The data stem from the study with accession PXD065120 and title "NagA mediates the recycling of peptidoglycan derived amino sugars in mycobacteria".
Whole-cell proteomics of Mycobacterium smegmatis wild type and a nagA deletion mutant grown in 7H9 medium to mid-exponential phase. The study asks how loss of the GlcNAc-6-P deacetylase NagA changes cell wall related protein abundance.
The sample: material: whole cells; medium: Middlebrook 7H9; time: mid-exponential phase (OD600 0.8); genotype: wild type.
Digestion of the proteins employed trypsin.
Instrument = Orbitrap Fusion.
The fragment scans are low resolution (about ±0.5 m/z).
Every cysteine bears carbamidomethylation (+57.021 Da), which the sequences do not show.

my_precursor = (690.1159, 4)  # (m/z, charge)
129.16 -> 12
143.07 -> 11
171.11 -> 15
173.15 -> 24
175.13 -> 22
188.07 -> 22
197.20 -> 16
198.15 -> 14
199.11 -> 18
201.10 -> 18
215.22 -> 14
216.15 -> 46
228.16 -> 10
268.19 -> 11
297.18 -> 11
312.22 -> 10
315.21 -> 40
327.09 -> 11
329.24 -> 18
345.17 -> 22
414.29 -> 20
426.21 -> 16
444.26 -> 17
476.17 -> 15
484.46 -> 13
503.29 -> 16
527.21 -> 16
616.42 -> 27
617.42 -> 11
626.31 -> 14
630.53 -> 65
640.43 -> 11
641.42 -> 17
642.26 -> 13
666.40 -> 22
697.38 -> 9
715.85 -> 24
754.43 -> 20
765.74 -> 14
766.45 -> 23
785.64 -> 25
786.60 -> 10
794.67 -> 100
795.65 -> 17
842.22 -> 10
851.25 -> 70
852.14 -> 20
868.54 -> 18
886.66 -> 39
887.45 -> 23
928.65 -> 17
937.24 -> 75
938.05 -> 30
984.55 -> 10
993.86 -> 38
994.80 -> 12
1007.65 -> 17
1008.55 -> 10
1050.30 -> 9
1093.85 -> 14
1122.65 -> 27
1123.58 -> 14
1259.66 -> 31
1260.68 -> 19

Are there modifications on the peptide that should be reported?
No, none.

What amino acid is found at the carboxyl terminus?
R = arginine.

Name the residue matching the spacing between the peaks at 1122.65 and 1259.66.
The separation is 137.01, consistent with histidine (H) at residue mass 137.06.

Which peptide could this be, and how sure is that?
{"NTEVQSIITALGTGIHDEFDISKLR": "99%"}

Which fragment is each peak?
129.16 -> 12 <unknown>
143.07 -> 11 <unknown>
171.11 -> 15 <unknown>
173.15 -> 24 <unknown>
175.13 -> 22 <y1>
188.07 -> 22 <a2>
197.20 -> 16 <unknown>
198.15 -> 14 <unknown>
199.11 -> 18 <b2-NH3>
201.10 -> 18 <unknown>
215.22 -> 14 <unknown>
216.15 -> 46 <b2>
228.16 -> 10 <unknown>
268.19 -> 11 <unknown>
297.18 -> 11 <unknown>
312.22 -> 10 <unknown>
315.21 -> 40 <unknown>
327.09 -> 11 <b3-H2O>
329.24 -> 18 <unknown>
345.17 -> 22 <b3>
414.29 -> 20 <unknown>
426.21 -> 16 <b4-H2O>
444.26 -> 17 <b4>
476.17 -> 15 <unknown>
484.46 -> 13 <unknown>
503.29 -> 16 <y4>
527.21 -> 16 <unknown>
616.42 -> 27 <y5>
617.42 -> 11 <y5 isotope>
626.31 -> 14 <unknown>
630.53 -> 65 <y10(2+)>
640.43 -> 11 <unknown>
641.42 -> 17 <unknown>
642.26 -> 13 <unknown>
666.40 -> 22 <unknown>
697.38 -> 9 <unknown>
715.85 -> 24 <y12(2+)>
754.43 -> 20 <b7-H2O>
765.74 -> 14 <unknown>
766.45 -> 23 <unknown>
785.64 -> 25 <unknown>
786.60 -> 10 <unknown>
794.67 -> 100 <y14(2+)>
795.65 -> 17 <unknown>
842.22 -> 10 <unknown>
851.25 -> 70 <y15(2+)>
852.14 -> 20 <unknown>
868.54 -> 18 <unknown>
886.66 -> 39 <y16(2+)>
887.45 -> 23 <unknown>
928.65 -> 17 <unknown>
937.24 -> 75 <y17(2+)>
938.05 -> 30 <unknown>
984.55 -> 10 <unknown>
993.86 -> 38 <y18(2+)>
994.80 -> 12 <unknown>
1007.65 -> 17 <y8>
1008.55 -> 10 <y8 isotope>
1050.30 -> 9 <y19(2+)>
1093.85 -> 14 <y20(2+)>
1122.65 -> 27 <y9>
1123.58 -> 14 <y9 isotope>
1259.66 -> 31 <y10>
1260.68 -> 19 <y10 isotope>